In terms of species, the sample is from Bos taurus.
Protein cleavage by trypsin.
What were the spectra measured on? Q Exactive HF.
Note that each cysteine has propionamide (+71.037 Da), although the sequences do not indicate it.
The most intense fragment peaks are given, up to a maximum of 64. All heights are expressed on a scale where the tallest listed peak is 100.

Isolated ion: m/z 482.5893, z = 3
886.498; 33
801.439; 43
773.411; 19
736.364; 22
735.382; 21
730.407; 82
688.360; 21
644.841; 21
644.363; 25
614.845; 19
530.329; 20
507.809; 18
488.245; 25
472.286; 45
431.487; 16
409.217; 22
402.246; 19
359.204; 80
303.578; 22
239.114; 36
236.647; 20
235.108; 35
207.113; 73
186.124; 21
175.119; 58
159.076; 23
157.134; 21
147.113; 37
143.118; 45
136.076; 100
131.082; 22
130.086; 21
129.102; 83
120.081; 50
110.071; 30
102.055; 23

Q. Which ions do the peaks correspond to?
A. y1 at 175.12 | y3 at 402.25 | y6 at 773.41 | y7 at 886.50 | b2 at 159.08 | a2 at 131.08 | immonium E at 102.06

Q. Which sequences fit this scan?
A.
1. ASSEGKLEIENLR - high